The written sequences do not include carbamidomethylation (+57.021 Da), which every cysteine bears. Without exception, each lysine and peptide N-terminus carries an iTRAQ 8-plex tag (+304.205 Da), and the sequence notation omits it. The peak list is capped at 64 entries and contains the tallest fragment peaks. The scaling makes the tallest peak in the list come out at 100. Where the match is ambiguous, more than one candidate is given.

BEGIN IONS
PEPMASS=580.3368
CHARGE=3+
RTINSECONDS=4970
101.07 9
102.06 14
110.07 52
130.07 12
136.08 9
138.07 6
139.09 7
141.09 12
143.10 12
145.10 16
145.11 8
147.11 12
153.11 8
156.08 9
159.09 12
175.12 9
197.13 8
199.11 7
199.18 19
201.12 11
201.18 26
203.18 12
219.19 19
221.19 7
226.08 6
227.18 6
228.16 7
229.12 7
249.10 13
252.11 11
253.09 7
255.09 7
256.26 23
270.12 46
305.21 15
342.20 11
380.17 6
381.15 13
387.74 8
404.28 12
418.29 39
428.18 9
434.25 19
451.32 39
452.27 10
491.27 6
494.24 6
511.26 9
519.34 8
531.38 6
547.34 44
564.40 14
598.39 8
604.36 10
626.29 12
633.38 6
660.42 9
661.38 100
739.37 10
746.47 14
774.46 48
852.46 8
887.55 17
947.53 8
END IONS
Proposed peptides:
1) LENLLLLDLQHN [firm]
Chemical formula: C71[13C]7H131N20[15N]O23 | Monoisotopic mass: 1737.9932 Da | Cleavages seen: 9 of 11 | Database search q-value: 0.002 | Protein match: Prolargin (PRELP, P51888) | Protein's organism: Homo sapiens | Residues the ladder does not order: L9-Q10, H11-N12
Fragment annotation:
270.12	y2
511.26	y4
626.29	y5
739.37	y6
852.46	y7
418.29	b1
547.34	b2
661.38	b3
774.46	b4
887.55	b5
252.11	y2-H2O
253.09	y2-NH3
380.17	y3-H2O
381.15	y3-NH3
494.24	y4-NH3
947.53	y8-H2O
519.34	a2
633.38	a3
746.47	a4
199.18	int LL-CO
201.12	int LD-CO
227.18	int LL
229.12	int LD
342.20	int LLD
101.07	imm. Q
102.06	imm. E
110.07	imm. H

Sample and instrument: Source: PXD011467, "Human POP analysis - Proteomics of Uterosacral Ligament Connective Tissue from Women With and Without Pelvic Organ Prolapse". The sample comes from Homo sapiens. Recorded for this sample: material: uterosacral ligament connective tissue. Digestion: trypsin. Tandem mass spectra were obtained on Q Exactive.